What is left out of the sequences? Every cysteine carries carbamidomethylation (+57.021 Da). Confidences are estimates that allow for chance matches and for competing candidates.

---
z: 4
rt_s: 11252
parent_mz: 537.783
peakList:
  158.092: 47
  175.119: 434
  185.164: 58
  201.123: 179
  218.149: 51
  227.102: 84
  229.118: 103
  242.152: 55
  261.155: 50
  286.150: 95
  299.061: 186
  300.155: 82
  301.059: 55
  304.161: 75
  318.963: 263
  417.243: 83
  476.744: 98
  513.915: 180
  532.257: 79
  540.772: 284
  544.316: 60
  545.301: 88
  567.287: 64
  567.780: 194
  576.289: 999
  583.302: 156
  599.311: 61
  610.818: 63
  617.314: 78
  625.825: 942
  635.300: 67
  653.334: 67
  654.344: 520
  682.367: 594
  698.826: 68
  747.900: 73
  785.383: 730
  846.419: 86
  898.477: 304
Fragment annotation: no assignments
Proposed sequence: unassigned
Measured neutral mass: 2147.103 Da

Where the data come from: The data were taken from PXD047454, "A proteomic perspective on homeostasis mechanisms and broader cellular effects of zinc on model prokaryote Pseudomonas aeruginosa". The sample analysed here came from Pseudomonas aeruginosa PAO1. Experimental condition: material: cells; medium: M9 minimal medium; time: 16 h (mid-log phase). Cleaved with trypsin. Spectra from Q Exactive.